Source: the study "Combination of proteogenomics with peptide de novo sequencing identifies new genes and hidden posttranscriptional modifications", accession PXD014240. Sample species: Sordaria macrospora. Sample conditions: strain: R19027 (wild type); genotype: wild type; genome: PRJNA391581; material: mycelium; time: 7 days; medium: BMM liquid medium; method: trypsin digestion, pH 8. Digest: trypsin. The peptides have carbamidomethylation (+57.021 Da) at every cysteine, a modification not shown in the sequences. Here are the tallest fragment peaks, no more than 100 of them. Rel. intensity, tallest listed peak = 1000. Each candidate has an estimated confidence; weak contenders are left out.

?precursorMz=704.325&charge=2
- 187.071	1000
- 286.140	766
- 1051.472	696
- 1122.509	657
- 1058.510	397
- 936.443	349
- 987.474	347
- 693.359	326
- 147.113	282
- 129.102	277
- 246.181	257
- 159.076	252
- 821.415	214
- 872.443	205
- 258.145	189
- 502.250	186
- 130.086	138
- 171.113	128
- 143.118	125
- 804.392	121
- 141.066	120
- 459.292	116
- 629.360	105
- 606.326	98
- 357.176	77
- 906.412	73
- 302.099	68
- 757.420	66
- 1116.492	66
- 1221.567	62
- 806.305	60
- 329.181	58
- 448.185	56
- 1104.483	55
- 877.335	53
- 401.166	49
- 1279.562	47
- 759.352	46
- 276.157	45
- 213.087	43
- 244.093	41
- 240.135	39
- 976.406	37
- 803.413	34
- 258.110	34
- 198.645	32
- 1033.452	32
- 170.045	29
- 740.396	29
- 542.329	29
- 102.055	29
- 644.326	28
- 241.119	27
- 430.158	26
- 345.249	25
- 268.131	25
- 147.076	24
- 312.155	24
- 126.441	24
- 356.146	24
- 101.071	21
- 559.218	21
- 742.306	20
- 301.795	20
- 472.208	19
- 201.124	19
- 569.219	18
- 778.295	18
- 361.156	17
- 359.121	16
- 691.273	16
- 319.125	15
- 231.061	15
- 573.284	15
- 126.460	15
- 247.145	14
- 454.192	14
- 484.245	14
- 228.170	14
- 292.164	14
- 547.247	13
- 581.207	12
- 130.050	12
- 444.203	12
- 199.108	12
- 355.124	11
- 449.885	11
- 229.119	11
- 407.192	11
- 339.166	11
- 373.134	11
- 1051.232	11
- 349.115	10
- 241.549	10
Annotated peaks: immonium Q (101.071) | immonium E (102.055) | y1-H2O (129.102) | y1-NH3 (130.086) | int(VA-CO) (143.118) | y1 (147.113) | a2 (159.076) | int(VA) (171.113) | b2 (187.071) | int(EV-CO) (201.124) | y2-H2O (228.170) | int(EV) (229.119) | int(DD) (231.061) | int(DQ) (244.093) | y2 (246.181) | a3 (258.145) | b3-H2O (268.131) | b3 (286.140) | int(ADD) (302.099) | a4 (329.181) | b4-H2O (339.166) | y3 (345.249) | int(SM(ox)N) (349.115) | b4 (357.176) | int(DDQ) (359.121) | int(M(ox)NV) (361.156) | int(VADD) (401.166) | int(ADDQ) (430.158) | int(SM(ox)NV) (448.185) | b5-H2O (454.192) | y4 (459.292) | b5 (472.208) | y5-CH4SO (542.329) | b6-H2O (569.219) | y5 (606.326) | y6-CH4SO (629.360) | y6 (693.359) | y7-CH4SO (757.420) | y7-H2O (803.413) | y7-NH3 (804.392) | y7 (821.415) | y8-CH4SO (872.443) | y8 (936.443) | y9-CH4SO (987.474) | y9-H2O (1033.452) | y9 (1051.472) | y10-CH4SO (1058.510) | y10 (1122.509) | y11 (1221.567)
Leading candidate: GEVADDQSM(ox)NVVK
Certainty: 99%
Chemical formula: C56H94N16O24S; Theoretical neutral mass: 1406.6348 Da; Matched intensity: 84%; Bond coverage: 11 of 12; Observed mass: 1406.635 Da; Termini: one end was not made by the enzyme; Stretches of unproven order: G1-E2